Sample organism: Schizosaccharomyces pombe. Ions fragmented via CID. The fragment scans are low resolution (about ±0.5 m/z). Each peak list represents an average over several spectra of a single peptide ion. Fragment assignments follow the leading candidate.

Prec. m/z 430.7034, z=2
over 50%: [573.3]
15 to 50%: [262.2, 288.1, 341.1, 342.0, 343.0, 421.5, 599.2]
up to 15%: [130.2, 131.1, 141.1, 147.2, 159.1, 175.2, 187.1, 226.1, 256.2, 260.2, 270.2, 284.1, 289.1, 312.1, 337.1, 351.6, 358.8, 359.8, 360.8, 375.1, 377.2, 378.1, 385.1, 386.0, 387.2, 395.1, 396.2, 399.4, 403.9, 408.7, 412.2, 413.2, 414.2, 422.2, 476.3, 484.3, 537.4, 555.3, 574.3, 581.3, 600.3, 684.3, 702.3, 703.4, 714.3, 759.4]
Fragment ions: y2 +DK at 262.2, y3 +D at 377.2, y5 +PV at 573.3, y6 +E at 702.3, y7 +G at 759.4, b2 +TG at 159.1, b3 +E at 288.1, b6 +PVD at 599.2, b7 +D at 714.3, y6-H2O at 684.3, b3-H2O at 270.2, p-H2O++ at 421.5, y3 isotope at 378.1, y5 isotope at 574.3, b6 isotope at 600.3, y6 isotope at 703.4
Proposed peptide: TGEPVDDK [very high, 99%]
Mods: none; Molecular formula: C35H57N9O16; Share of listed intensity explained: 57%; Protein's organism: Schizosaccharomyces pombe; Order not fixed by the main ion series: P4-V5